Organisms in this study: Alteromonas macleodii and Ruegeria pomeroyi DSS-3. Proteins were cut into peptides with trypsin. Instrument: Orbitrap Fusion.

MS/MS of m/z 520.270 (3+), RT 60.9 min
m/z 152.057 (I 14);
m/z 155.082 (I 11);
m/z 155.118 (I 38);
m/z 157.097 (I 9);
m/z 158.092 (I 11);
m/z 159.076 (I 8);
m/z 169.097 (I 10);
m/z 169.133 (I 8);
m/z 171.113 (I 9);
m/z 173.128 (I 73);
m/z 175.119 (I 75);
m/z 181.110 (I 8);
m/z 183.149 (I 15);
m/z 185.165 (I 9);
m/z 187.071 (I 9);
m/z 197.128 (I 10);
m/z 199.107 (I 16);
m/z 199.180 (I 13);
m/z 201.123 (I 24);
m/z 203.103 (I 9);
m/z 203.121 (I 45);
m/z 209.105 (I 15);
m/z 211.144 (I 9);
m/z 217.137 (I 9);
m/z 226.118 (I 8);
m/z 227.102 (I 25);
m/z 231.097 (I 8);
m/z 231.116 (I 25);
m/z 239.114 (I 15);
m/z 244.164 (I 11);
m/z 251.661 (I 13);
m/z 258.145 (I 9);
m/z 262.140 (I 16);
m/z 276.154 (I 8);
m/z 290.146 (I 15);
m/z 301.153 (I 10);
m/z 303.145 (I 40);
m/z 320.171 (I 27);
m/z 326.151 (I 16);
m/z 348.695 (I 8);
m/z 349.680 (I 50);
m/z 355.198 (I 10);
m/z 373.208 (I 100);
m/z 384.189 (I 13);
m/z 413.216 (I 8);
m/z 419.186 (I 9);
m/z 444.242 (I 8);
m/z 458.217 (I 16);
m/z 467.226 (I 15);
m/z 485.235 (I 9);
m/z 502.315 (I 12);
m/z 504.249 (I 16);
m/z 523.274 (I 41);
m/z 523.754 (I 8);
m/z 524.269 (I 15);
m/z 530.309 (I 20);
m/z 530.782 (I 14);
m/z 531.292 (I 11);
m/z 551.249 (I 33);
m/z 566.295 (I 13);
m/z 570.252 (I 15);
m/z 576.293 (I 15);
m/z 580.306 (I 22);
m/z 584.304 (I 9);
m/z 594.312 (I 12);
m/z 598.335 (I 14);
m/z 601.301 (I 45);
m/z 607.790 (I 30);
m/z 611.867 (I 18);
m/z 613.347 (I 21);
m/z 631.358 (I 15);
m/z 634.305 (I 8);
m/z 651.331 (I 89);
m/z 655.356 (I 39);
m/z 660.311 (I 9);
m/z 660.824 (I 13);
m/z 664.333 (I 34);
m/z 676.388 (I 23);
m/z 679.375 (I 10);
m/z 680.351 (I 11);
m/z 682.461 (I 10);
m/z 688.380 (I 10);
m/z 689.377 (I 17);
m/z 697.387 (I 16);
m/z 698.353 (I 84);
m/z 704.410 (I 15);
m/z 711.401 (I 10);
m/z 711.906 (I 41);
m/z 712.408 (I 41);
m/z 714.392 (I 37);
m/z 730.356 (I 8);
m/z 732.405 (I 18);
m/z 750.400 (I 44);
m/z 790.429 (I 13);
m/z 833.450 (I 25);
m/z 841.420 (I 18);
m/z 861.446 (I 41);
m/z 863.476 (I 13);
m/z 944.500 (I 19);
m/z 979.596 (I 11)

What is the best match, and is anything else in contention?
YRPLTTEPPMPEK (confidence 0.99)

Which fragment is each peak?
258.15 → y2-H2O
276.15 → y2
301.15 → y5^2+
303.15 → b2-NH3
320.17 → b2
326.15 → PPM internal
349.68 → y6^2+
355.20 → y3-H2O
373.21 → y3
502.32 → a4
504.25 → y4
530.31 → b4
601.30 → y5
613.35 → b5-H2O
631.36 → b5
698.35 → y6
704.41 → a6
714.39 → b6-H2O
732.41 → b6
833.45 → a7
861.45 → b7
Apparently also in the isolation window: VPASGATLIVGAPNHR/3 at m/z 520.63, with y1 175.12, b2 197.13, y4 523.27, b7 584.30, y5 594.31, y6 651.33, b8 697.39, y7 750.40